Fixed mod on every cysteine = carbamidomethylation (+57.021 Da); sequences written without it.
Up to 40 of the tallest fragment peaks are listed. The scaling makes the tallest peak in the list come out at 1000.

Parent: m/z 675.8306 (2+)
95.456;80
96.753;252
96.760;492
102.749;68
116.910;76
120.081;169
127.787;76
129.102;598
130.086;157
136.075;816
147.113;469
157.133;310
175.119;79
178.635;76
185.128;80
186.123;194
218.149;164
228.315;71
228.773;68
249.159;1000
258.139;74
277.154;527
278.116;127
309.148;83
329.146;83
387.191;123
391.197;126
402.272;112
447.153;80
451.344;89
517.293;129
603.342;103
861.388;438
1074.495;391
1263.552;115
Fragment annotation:
147.113 → y1
218.149 → y2
402.272 → y4
517.293 → y5
861.388 → y8
1074.495 → y10
277.154 → b2
391.197 → b3
129.102 → y1-H2O
130.086 → y1-NH3
249.159 → a2
157.133 → internal-AI-CO
185.128 → internal-AI
329.146 → internal-NVD
136.075 → imm Y
Candidates:
* LYNVDNDDAIAK (confidence 99%)
Elemental formula: C58H91N15O22
Monoisotopic mass: 1349.6463 Da
Precursor error: +0.2 ppm
Intensity explained: 68%
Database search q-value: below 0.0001
Protein: Stereocilin LRR domain-containing protein (TRIADDRAFT_63672, B3RPN8)

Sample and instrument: Species sampled: Trichoplax sp. H2. The sample: material: whole animals. The peptides come from proteins digested with trypsin. Spectra from Q Exactive, fragmentation method HCD.